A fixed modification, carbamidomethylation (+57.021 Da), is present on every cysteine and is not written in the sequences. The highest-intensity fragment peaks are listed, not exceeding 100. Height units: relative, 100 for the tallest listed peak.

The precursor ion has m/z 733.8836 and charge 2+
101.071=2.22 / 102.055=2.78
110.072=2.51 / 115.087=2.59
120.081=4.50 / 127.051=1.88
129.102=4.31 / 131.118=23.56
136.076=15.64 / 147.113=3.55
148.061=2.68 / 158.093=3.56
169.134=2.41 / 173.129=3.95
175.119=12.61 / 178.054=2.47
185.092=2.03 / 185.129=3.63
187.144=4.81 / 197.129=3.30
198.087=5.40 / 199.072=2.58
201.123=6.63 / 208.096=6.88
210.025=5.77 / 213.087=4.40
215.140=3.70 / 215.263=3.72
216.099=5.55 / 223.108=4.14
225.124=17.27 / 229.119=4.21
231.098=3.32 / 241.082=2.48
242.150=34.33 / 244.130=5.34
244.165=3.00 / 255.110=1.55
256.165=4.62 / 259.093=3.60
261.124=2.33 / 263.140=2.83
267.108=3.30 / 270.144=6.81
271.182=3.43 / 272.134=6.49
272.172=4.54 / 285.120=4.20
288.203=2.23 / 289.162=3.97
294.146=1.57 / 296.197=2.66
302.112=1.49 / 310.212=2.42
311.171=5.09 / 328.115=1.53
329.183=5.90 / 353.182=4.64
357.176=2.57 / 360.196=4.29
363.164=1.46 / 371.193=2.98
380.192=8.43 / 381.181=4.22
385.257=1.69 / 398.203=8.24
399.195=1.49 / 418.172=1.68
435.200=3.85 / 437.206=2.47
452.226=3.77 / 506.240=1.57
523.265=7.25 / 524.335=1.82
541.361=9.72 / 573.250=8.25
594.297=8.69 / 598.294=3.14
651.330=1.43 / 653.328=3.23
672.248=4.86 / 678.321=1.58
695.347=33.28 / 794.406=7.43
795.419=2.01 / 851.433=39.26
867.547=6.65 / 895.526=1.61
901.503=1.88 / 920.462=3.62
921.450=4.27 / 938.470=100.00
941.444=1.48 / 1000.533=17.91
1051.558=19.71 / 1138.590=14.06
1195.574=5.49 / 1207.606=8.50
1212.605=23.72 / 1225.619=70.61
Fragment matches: 175.119: y1+, 289.162: y2+, 452.226: y3+, 523.265: y4+, 594.297: y5+, 695.347: y6+, 794.406: y7+, 851.433: y8+, 938.470: y9+, 1051.558: y10+, 1138.590: y11+, 1225.619: y12+, 242.150: b2+, 329.183: b3+, 158.093: y1-NH3+, 272.134: y2-NH3+, 435.200: y3-NH3+, 506.240: y4-NH3+, 678.321: y6-NH3+, 920.462: y9-H2O+, 921.450: y9-NH3+, 1207.606: y12-H2O+, 225.124: b2-NH3+, 311.171: b3-H2O+, 398.203: b4-H2O+, 173.129: int SI-CO, 198.087: int QS-H2O, 201.123: int SI, 216.099: int QS, 244.130: int SGV, 101.071: immonium Q, 136.076: immonium Y
Possible sequences: {"IQSSISGVTAAYNR": "99%"}
Elemental formula: C62H103N19O22 | Calculated mass: 1465.7525 Da | Mass error: +0.1 ppm | Bonds covered: 12 of 13 | Protein's organism: Mus musculus | Residues whose order the peaks leave open: I1-Q2

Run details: The sample was obtained from Mus musculus. enzyme=trypsin. The data come from Q Exactive HF.